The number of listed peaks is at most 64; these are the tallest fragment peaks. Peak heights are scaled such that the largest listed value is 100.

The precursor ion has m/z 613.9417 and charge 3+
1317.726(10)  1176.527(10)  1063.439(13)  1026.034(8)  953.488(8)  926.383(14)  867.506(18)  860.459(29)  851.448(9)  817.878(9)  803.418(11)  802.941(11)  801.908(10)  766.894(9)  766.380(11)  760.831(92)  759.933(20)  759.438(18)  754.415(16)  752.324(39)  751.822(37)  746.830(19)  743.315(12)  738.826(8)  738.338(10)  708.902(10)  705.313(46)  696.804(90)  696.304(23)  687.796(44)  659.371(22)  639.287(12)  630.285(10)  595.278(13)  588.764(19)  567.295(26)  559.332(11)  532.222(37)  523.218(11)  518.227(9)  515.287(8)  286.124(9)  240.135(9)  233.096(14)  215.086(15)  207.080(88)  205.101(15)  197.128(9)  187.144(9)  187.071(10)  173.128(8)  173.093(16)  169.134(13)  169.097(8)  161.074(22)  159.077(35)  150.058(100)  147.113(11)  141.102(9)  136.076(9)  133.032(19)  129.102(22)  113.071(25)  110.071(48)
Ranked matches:
* EGSSHNWQHITDQIGM 99%
Modified residues: none
Formula: C77H114N24O27S
Bonds covered: 9 of 15
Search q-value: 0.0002
Neutral mass: 1838.803 Da
Specificity: one end was not made by the enzyme
Order not fixed by the main ion series: E1-G2, S3-Q8
Assignments: H immonium = 110.071, y1 = 150.058, a2 = 159.077, b2 = 187.071, y2 = 207.080, b9-H2O^2 = 523.218, b9^2 = 532.222, b10^2 = 588.764, b11-H2O^2 = 630.285, b11^2 = 639.287, b12-H2O^2 = 687.796, b12^2 = 696.804, b13-H2O^2 = 751.822, b13-NH3^2 = 752.324, b13^2 = 760.831, b8 = 926.383, b9 = 1063.439, b10 = 1176.527

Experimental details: Species: Mus musculus. The study asks how loss of TNFα in muscle affects myoblast differentiation and which proteins in the TNFα pathway change. Primary myoblasts from floxed control and TNFα conditional knockout mice were differentiated for 2 days, and their nuclear and cytoplasmic proteins were profiled separately. Conditions of this sample: material: primary myoblasts; genotype: floxed control (Tnf flox); time: 2 days differentiation; extract: cytoplasmic protein fraction. Proteins were proteolysed with trypsin. Measured on Orbitrap Exploris 480 (HCD).